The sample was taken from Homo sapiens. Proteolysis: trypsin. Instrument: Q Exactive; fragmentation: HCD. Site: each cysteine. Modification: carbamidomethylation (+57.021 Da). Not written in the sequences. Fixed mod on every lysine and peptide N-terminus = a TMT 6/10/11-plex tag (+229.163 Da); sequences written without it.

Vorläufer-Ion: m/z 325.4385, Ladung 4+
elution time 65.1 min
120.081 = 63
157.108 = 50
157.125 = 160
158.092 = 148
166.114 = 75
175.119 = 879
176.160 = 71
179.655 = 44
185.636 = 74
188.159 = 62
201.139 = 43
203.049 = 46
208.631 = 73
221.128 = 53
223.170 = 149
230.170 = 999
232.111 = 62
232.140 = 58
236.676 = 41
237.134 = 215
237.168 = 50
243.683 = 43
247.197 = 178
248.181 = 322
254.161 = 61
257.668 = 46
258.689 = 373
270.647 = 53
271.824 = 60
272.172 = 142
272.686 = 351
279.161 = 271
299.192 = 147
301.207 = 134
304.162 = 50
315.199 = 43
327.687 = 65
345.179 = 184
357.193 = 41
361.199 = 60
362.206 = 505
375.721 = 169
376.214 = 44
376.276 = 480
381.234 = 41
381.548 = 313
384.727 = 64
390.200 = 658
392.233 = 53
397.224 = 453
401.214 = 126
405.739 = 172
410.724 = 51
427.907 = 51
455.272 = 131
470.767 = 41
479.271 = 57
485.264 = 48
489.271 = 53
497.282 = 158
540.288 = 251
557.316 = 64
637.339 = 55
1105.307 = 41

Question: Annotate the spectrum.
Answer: 175.119: y1 +R, 166.114: y2^2+ +R, 557.316: y4 +PE, 279.161: y4^2+, 405.739: y6^2+ +PR, 455.272: y7^2+ +V, 390.200: b1 +C, 489.271: b2 +V, 157.108: y1-H2O, 158.092: y1-NH3, 540.288: y4-NH3, 270.647: y4-NH3^2+, 397.224: y6-NH3^2+, 362.206: a1, 230.170: tag ion

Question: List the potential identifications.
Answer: CVPRPERR
Assignment confidence: very high

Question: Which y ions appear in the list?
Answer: y1, y2, y4, y6 and y7.

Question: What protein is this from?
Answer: Transmembrane and coiled-coil domain-containing protein 3 (TMCO3, Q6UWJ1), residues 667 to 674.

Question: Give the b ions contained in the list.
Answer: b1 and b2.

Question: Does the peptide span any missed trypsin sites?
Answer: 1, on the C-terminal side of R7.